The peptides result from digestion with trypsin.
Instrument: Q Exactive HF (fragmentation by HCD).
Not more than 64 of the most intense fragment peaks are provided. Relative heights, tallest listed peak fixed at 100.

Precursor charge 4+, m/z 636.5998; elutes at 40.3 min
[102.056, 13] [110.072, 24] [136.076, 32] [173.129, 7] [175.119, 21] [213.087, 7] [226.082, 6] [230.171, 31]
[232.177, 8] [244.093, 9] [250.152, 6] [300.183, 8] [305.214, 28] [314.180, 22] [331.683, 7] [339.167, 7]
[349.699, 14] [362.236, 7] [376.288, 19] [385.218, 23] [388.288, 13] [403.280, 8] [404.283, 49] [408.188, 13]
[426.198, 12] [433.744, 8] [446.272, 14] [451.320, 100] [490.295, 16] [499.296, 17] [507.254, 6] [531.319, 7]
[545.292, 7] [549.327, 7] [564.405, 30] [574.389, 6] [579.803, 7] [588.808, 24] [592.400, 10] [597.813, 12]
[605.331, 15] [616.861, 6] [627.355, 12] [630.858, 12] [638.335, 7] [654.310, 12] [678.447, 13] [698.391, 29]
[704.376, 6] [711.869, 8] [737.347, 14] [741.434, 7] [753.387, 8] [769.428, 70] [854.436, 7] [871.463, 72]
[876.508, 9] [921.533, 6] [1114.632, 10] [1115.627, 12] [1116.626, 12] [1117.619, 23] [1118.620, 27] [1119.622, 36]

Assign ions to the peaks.
y1 at 451.320, y2 at 564.405, y3 at 678.447, y5 at 921.533, b1 at 362.236, b2 at 490.295, b3 at 627.355, b3 2+ at 314.180, b4 at 698.391, b4 2+ at 349.699, b5 at 769.428, b5 2+ at 385.218, b6 2+ at 433.744, b10 2+ at 597.813, b12 2+ at 711.869, b9-H2O 2+ at 545.292, b10-H2O 2+ at 588.808, b13-H2O 2+ at 753.387, a5 at 741.434, internal NE-H2O at 226.082, internal NE at 244.093, internal PPGS at 339.167, internal PPGSS at 426.198, immonium E at 102.056, immonium H at 110.072, cleaved tag at 305.214

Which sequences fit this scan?
[+304.2071]-GQHAAPPGSSVETVNENLK[+304.2071]
Confidence: 99%

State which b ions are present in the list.
b1, b2, b3, b4, b5, b6, b10 and b12.